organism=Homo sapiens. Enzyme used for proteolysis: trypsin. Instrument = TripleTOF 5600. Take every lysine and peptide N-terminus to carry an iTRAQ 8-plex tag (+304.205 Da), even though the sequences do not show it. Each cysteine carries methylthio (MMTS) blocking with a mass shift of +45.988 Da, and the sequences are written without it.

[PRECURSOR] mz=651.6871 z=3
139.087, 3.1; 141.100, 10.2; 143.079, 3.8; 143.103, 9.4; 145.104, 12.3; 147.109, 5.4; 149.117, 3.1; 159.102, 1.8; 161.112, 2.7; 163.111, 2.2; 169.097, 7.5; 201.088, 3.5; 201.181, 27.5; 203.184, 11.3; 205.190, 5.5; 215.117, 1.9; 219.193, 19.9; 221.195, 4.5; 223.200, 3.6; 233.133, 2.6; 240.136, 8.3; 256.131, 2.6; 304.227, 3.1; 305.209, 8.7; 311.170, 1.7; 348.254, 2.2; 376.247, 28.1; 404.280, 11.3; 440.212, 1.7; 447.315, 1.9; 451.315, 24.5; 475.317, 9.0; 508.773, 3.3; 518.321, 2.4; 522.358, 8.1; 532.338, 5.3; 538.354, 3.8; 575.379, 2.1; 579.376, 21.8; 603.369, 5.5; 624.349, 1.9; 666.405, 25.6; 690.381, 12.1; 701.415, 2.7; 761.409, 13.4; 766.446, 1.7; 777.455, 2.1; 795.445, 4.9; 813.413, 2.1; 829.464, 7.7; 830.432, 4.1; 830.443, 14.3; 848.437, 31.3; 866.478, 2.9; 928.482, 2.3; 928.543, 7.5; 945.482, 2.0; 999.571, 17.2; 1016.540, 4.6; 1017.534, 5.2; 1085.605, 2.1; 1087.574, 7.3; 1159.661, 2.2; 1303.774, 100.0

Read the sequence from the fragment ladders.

Precursor m/z 651.6871, charge 3+, neutral mass 1952.039 Da.

The y ions, taken from the C-terminus, build up from water plus a proton (19.018):
y1 451.315: +432.297 = K(+304.21)
y2 522.358: +71.043 = A
y3 579.376: +57.018 = G
y4 666.405: +87.029 = S
y5 795.445: +129.040 = E
y6 866.478: +71.033 = A
Spacing between the final y ion and MH+: 1086.57 = a gap that this step does not resolve

b series (read from the N-terminus; start 1.007, a proton):
b1 404.280: +403.273 = V with the terminal +304.21
b2 518.321: +114.041 = N
b4 690.381: +172.060 = a gap that could be D + G
b5 761.409: +71.028 = A
b6 848.437: +87.028 = S
b7 945.482: +97.045 = P
b9 1087.574: +142.092 = a gap consistent with A + A

So far the sequence reads VN[172.060]ASP[142.092]AESGAK, with masses in place of the unread parts.

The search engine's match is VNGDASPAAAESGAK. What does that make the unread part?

Gap 172.060 -> GD (172.048)
Gap 142.092 -> AA (142.074)
Peptide mass: 1952.042 Da (calculated).

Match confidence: 0.99
Peaks accounted for: y1 451.315 | y2 522.358 | y3 579.376 | y4 666.405 | y5 795.445 | y6 866.478 | b1 404.280 | b2 518.321 | b4 690.381 | b5 761.409 | b6 848.437 | b7 945.482 | b8 1016.540 | b9 1087.574 | y5-H2O 777.455 | b6-H2O 830.432 | b7-NH3 928.482 | PAAA internal 311.170 | PAAAE internal 440.212 | whole tag 305.209 | b8 13C 1017.534